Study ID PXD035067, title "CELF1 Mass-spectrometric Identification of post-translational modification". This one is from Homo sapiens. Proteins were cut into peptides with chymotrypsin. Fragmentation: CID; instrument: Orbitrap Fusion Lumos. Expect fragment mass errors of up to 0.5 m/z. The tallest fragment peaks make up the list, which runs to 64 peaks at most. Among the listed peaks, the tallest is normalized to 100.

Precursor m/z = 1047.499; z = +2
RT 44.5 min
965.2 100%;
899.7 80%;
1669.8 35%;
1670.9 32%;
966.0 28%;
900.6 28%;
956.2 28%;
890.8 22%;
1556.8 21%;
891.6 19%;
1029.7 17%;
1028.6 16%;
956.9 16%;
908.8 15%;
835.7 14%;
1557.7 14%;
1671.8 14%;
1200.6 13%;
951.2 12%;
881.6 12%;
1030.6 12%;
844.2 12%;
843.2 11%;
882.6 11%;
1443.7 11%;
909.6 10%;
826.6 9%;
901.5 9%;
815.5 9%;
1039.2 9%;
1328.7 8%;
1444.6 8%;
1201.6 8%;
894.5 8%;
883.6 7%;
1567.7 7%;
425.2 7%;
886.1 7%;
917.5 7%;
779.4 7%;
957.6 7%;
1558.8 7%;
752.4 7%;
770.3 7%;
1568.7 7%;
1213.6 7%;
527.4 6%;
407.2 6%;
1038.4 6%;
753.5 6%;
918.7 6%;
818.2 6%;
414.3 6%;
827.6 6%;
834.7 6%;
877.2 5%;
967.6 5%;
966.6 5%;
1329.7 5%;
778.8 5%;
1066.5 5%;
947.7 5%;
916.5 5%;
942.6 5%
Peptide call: IYHLPQEFGDQDILQMF
Probability: 50%
Other contenders: IYHLPQEFGDQDLLQMF, probability 50%
I/L variants: identical fragment masses.
Neutral mass: 2092.983 Da
Fragment ions (best match):
- 407.2: y3-H2O
- 414.3: b3
- 425.2: y3
- 527.4: b4
- 752.4: b6
- 835.7: b14++
- 881.6: b7
- 894.5: y7
- 899.7: b15++
- 965.2: b16++
- 1028.6: b8
- 1066.5: y9
- 1200.6: b10
- 1201.6: b10 isotope
- 1213.6: y10
- 1328.7: b11
- 1329.7: b11 isotope
- 1443.7: b12
- 1444.6: b12 isotope
- 1556.8: b13
- 1557.7: b13 isotope
- 1567.7: y13
- 1568.7: y13 isotope
- 1669.8: b14
- 1670.9: b14 isotope